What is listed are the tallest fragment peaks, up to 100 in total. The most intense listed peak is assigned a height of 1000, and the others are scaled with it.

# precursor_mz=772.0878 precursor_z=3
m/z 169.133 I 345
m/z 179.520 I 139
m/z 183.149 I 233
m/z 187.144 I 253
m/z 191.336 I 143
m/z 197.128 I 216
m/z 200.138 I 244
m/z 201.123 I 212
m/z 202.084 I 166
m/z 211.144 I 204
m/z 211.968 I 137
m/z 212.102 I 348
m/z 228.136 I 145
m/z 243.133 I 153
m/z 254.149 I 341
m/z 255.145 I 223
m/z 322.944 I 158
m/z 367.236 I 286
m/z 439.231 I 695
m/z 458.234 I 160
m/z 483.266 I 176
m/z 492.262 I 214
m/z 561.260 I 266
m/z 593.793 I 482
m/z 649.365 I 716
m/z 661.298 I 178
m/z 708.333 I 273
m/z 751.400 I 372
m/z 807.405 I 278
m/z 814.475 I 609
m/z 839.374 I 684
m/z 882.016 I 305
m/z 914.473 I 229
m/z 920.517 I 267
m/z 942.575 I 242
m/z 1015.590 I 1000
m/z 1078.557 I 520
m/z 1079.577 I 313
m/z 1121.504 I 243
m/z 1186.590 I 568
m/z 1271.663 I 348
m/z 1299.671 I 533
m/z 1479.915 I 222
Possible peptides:
#1 RPPSAELYSNALPVGLPLPSHV [0.90]
Elemental formula: C106H168N28O30; Theoretical neutral mass: 2313.2481 Da; Mass error: -2.8 ppm; Bonds covered: 8 of 21; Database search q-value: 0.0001; From protein: Platelet-derived growth factor receptor beta (PDGFRB, P09619); Taxon: Homo sapiens; Measured neutral mass: 2313.242 Da; Peptide ends: one end was not made by the enzyme
Labelled peaks: int PVG 254.149, y2 255.145, int LPVG 367.236, y4 439.231, b5-NH3 492.262, b11(2+) 593.793, y6 649.365, b7 751.400, b8 914.473, y10 1015.590, y21(2+) 1079.577, b11 1186.590, b12 1299.671

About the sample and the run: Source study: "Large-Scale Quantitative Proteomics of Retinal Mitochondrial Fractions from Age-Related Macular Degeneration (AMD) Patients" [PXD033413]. The sample was sourced from Homo sapiens. The sample: material: retinal pigment epithelium, organelle-enriched fraction; clinical group: early AMD (Minnesota Grading System stage 2). Digestion enzyme: trypsin. MS instrument: Orbitrap Fusion Lumos.